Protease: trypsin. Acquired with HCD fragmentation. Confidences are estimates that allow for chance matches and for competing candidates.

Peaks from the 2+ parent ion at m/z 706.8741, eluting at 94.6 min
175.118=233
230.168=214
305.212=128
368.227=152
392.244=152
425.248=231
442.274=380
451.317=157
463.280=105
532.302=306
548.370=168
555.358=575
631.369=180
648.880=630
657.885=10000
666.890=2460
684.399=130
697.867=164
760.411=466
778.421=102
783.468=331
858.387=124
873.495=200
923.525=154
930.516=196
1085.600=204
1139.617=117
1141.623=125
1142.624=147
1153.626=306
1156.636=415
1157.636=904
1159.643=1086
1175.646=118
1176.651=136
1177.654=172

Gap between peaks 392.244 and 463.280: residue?
A gap of 71.036 fits alanine (A), residue mass 71.037.

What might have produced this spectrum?
[+304.2071]-SAS[+79.9663]VEIGPLR [very high]

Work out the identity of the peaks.
y1+ (175.12); tag ion (305.21); y3-NH3+ (368.23); b1+ (392.24); y4-NH3+ (425.25); y4+ (442.27); b2+ (463.28); b3-H3PO4+ (532.30); y5+ (555.36); b4-H3PO4+ (631.37); prec-H3PO4++ (657.89); y6+ (684.40); prec-H2O++ (697.87); b5-H3PO4+ (760.41); y7+ (783.47); b5+ (858.39); b6-H3PO4+ (873.50); y9-H3PO4+ (923.53); b7-H3PO4+ (930.52)

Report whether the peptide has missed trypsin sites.
No missed cleavages.

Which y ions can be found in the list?
y1, y4, y5, y6 and y7.